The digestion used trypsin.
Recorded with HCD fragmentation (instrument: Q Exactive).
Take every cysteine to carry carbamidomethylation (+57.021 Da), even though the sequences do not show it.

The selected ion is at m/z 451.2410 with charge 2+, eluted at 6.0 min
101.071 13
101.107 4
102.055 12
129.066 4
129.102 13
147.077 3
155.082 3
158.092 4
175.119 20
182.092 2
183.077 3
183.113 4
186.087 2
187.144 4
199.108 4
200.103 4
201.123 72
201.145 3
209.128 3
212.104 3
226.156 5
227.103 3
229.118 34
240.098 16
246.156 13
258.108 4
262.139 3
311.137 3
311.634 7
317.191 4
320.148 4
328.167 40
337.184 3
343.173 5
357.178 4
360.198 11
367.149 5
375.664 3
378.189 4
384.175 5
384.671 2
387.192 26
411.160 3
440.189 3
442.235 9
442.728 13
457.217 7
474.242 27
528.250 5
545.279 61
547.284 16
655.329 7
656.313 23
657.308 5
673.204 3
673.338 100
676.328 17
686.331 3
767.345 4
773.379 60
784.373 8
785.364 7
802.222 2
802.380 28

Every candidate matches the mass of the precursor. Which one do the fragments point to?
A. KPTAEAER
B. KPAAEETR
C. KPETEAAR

Option C: KPETEAAR. The matched b and y ions number 5 for A, 5 for B and 8 for C.

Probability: 0.99
Fragment ions: a1 = 101.107, Imm-E = 102.055, y1-NH3 = 158.092, y1 = 175.119, b2-NH3 = 209.128, b2 = 226.156, y2 = 246.156, y3 = 317.191, b3-H2O = 337.184, y7-H2O++ = 378.189, y7++ = 387.192, prec-H2O++ = 442.235, prec-NH3++ = 442.728, y5 = 547.284, y6 = 676.328, y7 = 773.379